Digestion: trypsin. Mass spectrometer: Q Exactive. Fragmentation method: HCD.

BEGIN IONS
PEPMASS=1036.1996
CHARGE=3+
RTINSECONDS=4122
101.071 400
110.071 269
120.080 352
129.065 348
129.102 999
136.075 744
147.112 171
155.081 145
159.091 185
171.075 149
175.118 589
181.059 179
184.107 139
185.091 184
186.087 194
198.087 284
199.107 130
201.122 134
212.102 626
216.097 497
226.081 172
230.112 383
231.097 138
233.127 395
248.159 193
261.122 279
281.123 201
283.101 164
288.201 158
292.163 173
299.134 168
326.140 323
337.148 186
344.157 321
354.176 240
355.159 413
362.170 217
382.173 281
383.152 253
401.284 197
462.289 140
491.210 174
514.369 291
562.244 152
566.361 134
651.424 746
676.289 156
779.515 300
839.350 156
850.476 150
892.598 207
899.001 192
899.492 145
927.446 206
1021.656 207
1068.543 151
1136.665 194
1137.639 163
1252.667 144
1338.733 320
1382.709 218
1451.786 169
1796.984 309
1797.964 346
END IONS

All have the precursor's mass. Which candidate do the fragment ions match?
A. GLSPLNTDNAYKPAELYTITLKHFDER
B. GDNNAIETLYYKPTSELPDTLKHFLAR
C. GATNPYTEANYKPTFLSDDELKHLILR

C fits best. b and y ion matches: 1 for A, 1 for B and 16 for C.

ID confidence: 99%
Peak identities: 101.071 a(2); 110.071 imm. H; 120.080 imm. F; 129.065 b(2); 136.075 imm. Y; 175.118 y(1); 186.087 int(AN); 198.087 int(TN-H2O); 199.107 int(PT); 201.122 int(LS); 212.102 b(3)-H2O; 216.097 int(TN); 230.112 b(3); 231.097 int(TE); 233.127 int(PY-CO); 261.122 int(PY); 288.201 y(2); 292.163 int(YK); 326.140 b(4)-H2O; 344.157 b(4); 362.170 int(PYT); 401.284 y(3); 491.210 int(PYTE); 514.369 y(4); 562.244 int(PYTEA); 651.424 y(5); 676.289 int(PYTEAN); 779.515 y(6); 850.476 y(14) 2+; 892.598 y(7); 899.001 y(15) 2+; 1021.656 y(8); 1136.665 y(9); 1338.733 y(11); 1796.984 y(15)